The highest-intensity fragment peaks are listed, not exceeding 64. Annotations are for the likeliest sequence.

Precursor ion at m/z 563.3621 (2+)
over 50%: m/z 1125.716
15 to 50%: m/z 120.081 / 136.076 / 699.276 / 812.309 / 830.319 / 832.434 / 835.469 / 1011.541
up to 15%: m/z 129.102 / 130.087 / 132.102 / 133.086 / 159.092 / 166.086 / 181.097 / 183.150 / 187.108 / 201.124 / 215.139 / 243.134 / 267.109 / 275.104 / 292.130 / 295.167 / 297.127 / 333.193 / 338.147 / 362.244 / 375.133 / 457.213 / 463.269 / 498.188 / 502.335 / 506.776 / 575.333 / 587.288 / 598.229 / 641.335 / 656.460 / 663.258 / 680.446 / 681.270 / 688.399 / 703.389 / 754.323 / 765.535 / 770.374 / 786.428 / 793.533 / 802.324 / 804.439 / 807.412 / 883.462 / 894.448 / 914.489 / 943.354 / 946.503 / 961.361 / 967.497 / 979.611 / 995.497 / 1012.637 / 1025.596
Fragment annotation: 333.19 -> y2 +WK | 1012.64 -> y8 | 680.45 -> b6 | 793.53 -> b7 +L | 979.61 -> b8 +W | 129.10 -> y1-H2O | 130.09 -> y1-NH3 | 183.15 -> a2 | 765.54 -> a7 | 1125.72 -> p | 159.09 -> Imm-W
Putative peptide: LPSRILLWK
Conf.: very likely, 90%
Alternative assignments: none
Error: +2.3 ppm; Backbone bonds with an ion: 4 of 8; From protein: Matrix remodeling-associated protein 8 (MXRA8, Q9BRK3); Precursor neutral mass: 1124.710 Da
Further peaks fit a co-eluting peptide: EHAMETMMF, 2+, precursor 563.72. Ions: 166.09 -> y1 | 267.11 -> b2 | 297.13 -> y2 | 338.15 -> b3 | 598.23 -> b5 | 699.28 -> b6 | 830.32 -> b7 | 961.36 -> b8

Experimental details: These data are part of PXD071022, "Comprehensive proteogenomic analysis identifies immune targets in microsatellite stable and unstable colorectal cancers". The sample analysed here came from Homo sapiens. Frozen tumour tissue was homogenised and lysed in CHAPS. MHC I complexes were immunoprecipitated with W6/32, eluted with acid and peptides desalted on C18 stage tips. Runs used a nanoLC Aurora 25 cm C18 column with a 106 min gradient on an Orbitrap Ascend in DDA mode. Recorded for this sample: material: primary tumor tissue (colon); clinical group: colorectal adenocarcinoma; extract: HLA class I peptides (W6/32 immunoprecipitation). These peptides were analyzed without prior protease digestion. The instrument in this experiment was Orbitrap Ascend.